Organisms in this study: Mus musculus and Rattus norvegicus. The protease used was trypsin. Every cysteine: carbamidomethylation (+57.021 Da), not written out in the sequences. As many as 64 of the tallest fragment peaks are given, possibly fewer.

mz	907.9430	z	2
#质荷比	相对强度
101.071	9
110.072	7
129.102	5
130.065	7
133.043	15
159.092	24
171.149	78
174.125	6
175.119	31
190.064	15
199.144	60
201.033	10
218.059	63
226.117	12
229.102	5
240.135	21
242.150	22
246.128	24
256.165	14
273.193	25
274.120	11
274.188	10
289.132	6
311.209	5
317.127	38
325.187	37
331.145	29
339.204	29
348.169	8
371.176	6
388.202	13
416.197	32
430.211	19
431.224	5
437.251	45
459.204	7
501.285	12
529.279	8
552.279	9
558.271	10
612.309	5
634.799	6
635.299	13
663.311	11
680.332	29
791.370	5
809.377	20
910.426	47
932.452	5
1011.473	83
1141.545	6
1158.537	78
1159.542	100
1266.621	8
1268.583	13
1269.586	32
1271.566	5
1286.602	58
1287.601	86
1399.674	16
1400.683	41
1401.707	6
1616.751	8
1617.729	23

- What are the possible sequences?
  VVGCIQFTTEQDYVR
Chance of being right: 0.99

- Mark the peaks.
  101.071 [immonium Q], 133.043 [immonium C(cam)], 171.149 [a2+], 175.119 [y1+], 190.064 [int(GC-CO)], 199.144 [b2+], 218.059 [int(GC)], 242.150 [int(IQ)], 246.128 [int(CI-CO)], 256.165 [b3+], 274.120 [int(CI)], 274.188 [y2+], 317.127 [int(VGC)], 331.145 [int(GCI)], 388.202 [a4+], 416.197 [b4+], 430.211 [int(VGCI)], 437.251 [y3+], 459.204 [int(GCIQ)], 501.285 [a5+], 529.279 [b5+], 552.279 [y4+], 634.799 [y10-H2O++], 663.311 [y5-NH3+], 680.332 [y5+], 791.370 [y6-H2O+], 809.377 [y6+], 910.426 [y7+], 1011.473 [y8+], 1158.537 [y9+], 1159.542 [y9+ isotope], 1268.583 [y10-H2O+], 1269.586 [y10-NH3+], 1286.602 [y10+], 1287.601 [y10+ isotope], 1399.674 [y11+], 1616.751 [y13+]

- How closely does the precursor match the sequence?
  theoretical_mz=907.9407; error=+2.5 ppm.

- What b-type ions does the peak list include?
  b2, b3, b4 and b5.